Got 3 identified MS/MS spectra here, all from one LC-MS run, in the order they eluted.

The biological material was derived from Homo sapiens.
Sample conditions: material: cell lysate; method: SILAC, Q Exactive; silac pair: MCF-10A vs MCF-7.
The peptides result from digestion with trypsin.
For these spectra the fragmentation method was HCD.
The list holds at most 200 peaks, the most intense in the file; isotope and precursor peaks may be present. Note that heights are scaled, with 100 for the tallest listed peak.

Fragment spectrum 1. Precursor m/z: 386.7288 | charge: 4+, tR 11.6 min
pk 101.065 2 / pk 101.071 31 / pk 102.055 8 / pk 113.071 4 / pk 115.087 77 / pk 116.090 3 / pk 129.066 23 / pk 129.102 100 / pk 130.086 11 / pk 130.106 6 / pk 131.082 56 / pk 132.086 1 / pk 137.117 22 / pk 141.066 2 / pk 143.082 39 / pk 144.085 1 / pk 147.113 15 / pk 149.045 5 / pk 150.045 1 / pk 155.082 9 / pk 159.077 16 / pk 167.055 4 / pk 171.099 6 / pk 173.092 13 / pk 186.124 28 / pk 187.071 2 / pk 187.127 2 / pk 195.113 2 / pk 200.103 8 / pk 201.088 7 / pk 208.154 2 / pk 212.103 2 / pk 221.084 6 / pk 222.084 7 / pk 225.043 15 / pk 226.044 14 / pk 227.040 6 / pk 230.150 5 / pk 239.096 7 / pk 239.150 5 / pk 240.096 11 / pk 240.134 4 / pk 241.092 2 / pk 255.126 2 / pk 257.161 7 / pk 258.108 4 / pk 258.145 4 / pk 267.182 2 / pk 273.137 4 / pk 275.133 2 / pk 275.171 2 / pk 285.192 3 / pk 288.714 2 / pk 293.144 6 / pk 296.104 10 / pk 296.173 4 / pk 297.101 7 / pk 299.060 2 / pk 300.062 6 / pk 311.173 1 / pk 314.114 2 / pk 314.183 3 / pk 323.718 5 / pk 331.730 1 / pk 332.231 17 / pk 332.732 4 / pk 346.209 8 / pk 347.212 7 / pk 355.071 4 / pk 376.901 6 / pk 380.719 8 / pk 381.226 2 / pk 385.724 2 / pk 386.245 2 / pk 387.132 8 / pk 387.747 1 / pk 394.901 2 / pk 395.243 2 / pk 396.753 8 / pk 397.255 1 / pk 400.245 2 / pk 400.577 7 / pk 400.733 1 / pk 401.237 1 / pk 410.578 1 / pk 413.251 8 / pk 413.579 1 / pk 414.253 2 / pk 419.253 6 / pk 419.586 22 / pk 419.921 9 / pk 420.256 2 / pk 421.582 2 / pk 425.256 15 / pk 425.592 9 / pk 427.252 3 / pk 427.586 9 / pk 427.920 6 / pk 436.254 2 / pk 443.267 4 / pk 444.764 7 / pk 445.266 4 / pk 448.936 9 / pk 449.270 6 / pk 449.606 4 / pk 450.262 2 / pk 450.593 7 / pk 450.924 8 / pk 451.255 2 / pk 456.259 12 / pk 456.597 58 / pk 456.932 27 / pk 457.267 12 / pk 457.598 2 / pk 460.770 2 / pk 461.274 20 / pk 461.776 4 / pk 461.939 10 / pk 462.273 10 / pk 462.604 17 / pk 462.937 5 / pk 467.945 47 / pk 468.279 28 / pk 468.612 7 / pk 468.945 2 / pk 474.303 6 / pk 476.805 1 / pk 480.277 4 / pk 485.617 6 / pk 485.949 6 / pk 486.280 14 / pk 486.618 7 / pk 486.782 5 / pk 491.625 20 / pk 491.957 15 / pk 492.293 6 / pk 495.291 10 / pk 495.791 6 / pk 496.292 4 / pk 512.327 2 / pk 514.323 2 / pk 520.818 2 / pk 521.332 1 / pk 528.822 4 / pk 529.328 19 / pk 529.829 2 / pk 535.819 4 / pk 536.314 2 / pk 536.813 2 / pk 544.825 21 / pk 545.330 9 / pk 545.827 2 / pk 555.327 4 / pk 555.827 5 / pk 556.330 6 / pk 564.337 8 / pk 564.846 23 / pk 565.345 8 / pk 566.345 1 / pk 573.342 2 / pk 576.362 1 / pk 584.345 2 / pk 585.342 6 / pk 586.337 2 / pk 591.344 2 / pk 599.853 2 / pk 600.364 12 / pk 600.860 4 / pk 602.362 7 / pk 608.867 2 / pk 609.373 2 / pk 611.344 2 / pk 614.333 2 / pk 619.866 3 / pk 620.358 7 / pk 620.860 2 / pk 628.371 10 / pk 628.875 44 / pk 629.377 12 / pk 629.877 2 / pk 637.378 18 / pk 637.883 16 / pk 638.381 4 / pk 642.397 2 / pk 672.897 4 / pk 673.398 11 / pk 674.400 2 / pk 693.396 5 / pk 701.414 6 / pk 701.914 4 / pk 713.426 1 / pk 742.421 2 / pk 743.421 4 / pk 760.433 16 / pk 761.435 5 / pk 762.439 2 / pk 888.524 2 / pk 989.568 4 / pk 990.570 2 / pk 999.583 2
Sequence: AAGAGKVTKSAQKAQK (confident)
PTMs: none | Elemental formula: C65H118N22O21 | Precursor error: +1.2 ppm | Intensity explained: 49%
Peak labels: imm Q 101.071, a2 115.087, a2 iso1 116.090, y1-H2O 129.102, y1-NH3 130.086, y1-H2O iso1 130.106, b2 143.082, b2 iso1 144.085, y1 147.113, b3 200.103, y2-H2O 257.161, y2-NH3 258.145, y2 275.171, internal GKV 285.192, internal GAGK 314.183, y3 346.209, y7^2 380.719, y12^3 425.256, y12^3 iso1 425.592, b10-H2O^2 427.252, b10^2 436.254, y8^2 444.764, y8^2 iso1 445.266, y13^3 448.936, y13^3 iso1 449.270, y13^3 iso2 449.606, b6 456.259, y14^3 467.945, y14^3 iso1 468.279, y14^3 iso2 468.612, y14^3 iso3 468.945, y4 474.303, y9-H2O^2 486.280, y9-H2O^2 iso1 486.782, y15^3 491.625, y15^3 iso1 491.957, y15^3 iso2 492.293, y9^2 495.291, y9^2 iso1 495.791, y9^2 iso2 496.292, y10-H2O^2 535.819, y10-NH3^2 536.314, y10-NH3^2 iso1 536.813, y10^2 544.825, y10^2 iso1 545.330, y10^2 iso2 545.827, b7 555.327, y5-NH3 585.342, b13^2 599.853, y11-NH3^2 600.364, y11-NH3^2 iso1 600.860, y5 602.362, y11^2 608.867, y11^2 iso1 609.373, y12-H2O^2 628.371, y12-NH3^2 628.875, y12-NH3^2 iso1 629.377, y12-NH3^2 iso2 629.877, y12^2 637.378, y12^2 iso1 637.883, y12^2 iso2 638.381, y13^2 672.897, y6 673.398, y6 iso1 674.400, y14^2 701.414, y14^2 iso1 701.914, y7-H2O 742.421, y7 760.433, y7 iso1 761.435, y7 iso2 762.439, y8 888.524, y9 989.568, y9 iso1 990.570

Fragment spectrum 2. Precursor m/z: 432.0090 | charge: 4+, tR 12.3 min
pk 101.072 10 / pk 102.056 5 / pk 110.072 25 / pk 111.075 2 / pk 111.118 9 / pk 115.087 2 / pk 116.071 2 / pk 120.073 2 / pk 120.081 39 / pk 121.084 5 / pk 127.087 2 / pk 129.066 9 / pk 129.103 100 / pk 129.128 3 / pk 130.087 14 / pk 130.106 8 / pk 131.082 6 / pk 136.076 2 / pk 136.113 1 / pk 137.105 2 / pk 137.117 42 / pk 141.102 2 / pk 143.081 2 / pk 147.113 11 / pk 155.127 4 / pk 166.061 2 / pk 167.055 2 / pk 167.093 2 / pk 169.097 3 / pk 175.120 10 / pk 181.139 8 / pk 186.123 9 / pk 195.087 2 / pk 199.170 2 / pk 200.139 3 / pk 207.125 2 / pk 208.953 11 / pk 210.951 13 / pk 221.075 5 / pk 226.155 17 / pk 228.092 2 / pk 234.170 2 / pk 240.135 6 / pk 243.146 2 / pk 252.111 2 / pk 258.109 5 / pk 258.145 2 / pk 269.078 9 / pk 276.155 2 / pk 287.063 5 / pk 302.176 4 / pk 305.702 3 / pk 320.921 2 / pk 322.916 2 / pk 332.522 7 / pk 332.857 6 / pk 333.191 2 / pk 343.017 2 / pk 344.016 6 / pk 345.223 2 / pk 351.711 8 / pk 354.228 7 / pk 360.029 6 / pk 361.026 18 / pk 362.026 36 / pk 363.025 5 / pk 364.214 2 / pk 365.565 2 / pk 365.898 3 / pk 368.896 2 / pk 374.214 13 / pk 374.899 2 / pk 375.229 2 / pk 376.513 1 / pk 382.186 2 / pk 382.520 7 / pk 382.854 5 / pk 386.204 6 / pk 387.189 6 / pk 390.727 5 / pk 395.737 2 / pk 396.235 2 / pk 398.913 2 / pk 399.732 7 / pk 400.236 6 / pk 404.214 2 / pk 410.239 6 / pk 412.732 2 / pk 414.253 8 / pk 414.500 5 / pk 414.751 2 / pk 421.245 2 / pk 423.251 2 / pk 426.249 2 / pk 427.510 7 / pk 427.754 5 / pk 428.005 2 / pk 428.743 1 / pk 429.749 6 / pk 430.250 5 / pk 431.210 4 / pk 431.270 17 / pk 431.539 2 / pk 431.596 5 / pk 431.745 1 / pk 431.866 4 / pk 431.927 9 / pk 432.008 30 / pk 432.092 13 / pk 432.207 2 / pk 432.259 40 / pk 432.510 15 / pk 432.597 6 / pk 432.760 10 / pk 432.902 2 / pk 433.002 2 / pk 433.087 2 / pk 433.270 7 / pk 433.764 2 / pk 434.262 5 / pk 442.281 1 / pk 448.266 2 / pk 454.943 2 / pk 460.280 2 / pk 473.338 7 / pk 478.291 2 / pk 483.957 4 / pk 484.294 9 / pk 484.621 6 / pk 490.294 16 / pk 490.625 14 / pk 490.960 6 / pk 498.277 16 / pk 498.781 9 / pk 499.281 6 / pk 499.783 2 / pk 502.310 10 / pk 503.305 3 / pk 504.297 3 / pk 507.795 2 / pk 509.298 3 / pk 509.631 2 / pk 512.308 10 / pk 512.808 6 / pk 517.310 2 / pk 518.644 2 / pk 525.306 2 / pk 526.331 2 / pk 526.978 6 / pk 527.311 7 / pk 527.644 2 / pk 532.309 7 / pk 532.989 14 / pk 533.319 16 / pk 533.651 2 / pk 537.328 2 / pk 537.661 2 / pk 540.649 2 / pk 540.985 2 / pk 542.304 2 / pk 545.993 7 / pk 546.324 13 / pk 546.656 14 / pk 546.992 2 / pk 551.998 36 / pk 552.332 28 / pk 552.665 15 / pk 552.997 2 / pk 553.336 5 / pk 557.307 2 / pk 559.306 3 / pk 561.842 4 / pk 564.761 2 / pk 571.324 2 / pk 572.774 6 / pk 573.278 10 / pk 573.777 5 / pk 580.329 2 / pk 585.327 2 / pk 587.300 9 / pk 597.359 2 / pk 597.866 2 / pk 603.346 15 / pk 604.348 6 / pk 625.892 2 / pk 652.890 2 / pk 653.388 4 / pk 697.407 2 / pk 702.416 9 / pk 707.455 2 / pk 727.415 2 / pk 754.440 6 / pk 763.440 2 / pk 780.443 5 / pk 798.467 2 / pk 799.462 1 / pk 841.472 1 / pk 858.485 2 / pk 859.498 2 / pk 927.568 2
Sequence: AGKVRGQTPKVAKQEK (confident)
PTMs: none | Elemental formula: C74H133N25O22 | Precursor error: +0.7 ppm | Intensity explained: 46% | Taxon: Homo sapiens
Peak labels: a2 101.072, imm E 102.056, b3-H2O^2 120.081, b2 129.066, y1-H2O 129.103, y1-NH3 130.087, y1-H2O iso1 130.106, y1 147.113, b3-NH3 240.135, y2-H2O 258.145, y2 276.155, y5^2 302.176, y6^2 351.711, b11^3 374.899, y3-H2O 386.204, y3-NH3 387.189, b8-H2O^2 390.727, b8^2 399.732, b8^2 iso1 400.236, y3 404.214, precursor-H2O^4 427.510, precursor-NH3^4 427.754, precursor-NH3^4 iso1 428.005, precursor^4 432.008, precursor^4 iso1 432.259, precursor^4 iso2 432.510, precursor^4 iso3 432.760, b9^2 448.266, b14^3 483.957, y13^3 490.294, y13^3 iso1 490.625, y13^3 iso2 490.960, b10-H2O^2 503.305, b10^2 512.308, b10^2 iso1 512.808, b15^3 526.978, b15^3 iso1 527.311, b15^3 iso2 527.644, y4 532.309, y14^3 532.989, y14^3 iso1 533.319, y14^3 iso2 533.651, y15^3 551.998, y15^3 iso1 552.332, y15^3 iso2 552.665, y15^3 iso3 552.997, b11^2 561.842, y5-H2O 585.327, b12^2 597.359, y5 603.346, y5 iso1 604.348, b13-NH3^2 652.890, b7 697.407, y6 702.416, b8-H2O 780.443, b8 798.467, y8 927.568

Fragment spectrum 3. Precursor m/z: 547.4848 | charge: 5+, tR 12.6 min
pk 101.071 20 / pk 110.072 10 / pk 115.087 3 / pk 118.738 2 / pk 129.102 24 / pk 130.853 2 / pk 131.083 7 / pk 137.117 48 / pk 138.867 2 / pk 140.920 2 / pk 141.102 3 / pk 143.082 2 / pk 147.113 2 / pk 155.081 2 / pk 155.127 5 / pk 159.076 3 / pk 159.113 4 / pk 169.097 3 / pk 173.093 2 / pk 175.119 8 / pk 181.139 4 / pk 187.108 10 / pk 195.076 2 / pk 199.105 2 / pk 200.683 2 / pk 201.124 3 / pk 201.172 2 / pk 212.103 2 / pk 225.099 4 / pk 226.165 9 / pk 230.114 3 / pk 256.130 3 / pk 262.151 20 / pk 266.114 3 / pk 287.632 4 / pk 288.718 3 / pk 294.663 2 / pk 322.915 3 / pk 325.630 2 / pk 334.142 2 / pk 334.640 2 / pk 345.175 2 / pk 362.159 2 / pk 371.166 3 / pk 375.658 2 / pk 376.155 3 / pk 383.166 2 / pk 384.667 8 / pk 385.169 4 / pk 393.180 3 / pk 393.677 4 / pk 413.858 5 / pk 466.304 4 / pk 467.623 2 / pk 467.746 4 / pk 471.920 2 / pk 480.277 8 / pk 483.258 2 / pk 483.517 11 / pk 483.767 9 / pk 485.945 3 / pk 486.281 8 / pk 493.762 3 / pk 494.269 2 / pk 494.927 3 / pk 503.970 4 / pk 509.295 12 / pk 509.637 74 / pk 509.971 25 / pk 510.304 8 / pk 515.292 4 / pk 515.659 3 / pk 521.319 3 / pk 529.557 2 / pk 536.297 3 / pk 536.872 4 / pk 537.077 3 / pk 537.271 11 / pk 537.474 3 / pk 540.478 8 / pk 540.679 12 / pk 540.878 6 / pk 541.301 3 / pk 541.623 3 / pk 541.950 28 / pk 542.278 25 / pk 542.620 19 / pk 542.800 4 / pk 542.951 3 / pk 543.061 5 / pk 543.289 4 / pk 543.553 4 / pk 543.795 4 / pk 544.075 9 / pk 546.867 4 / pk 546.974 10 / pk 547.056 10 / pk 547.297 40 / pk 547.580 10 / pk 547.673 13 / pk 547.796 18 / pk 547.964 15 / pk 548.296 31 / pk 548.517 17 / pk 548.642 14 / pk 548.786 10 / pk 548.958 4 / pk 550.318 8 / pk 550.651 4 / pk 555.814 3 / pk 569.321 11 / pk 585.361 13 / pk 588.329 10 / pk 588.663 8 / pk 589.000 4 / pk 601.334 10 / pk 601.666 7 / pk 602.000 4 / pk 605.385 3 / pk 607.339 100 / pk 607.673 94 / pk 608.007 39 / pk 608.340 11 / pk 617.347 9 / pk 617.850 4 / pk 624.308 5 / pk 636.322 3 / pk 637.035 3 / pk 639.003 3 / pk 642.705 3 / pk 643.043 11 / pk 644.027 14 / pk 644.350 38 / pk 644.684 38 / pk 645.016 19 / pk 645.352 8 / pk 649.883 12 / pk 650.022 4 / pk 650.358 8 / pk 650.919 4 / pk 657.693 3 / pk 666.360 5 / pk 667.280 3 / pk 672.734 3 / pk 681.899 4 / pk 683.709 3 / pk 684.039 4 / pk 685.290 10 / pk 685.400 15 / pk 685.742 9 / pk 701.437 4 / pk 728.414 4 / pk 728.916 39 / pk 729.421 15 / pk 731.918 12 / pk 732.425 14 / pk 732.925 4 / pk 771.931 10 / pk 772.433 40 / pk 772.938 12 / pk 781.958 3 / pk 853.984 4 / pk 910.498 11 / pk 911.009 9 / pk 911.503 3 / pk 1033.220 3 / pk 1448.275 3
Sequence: ASSHSSQTQGGGSVTKKRKLESTESR (fairly confident)
PTMs: none | Elemental formula: C109H189N39O43 | Precursor error: +2.7 ppm | Intensity explained: 30% | Taxon: Homo sapiens
Peak labels: imm Q 101.071, imm H 110.072, a2 131.083, b2 159.076, y1 175.119, y2 262.151, b7-H2O^2 334.142, internal GSVT 345.175, b4 383.166, b8-H2O^2 384.667, b8-H2O^2 iso1 385.169, b8^2 393.677, precursor-NH3^5 544.075, y14^3 550.318, y14^3 iso1 550.651, y15^3 569.321, y16^3 588.329, y16^3 iso1 588.663, y16^3 iso2 589.000, y17^3 607.339, y17^3 iso1 607.673, y17^3 iso2 608.007, y17^3 iso3 608.340, y10^2 617.347, y10^2 iso1 617.850, y18^3 650.022, y18^3 iso1 650.358, b7-H2O 667.280, y19^3 683.709, y19^3 iso1 684.039, b7 685.290, y12^2 731.918, y12^2 iso1 732.425, y12^2 iso2 732.925, y17^2 910.498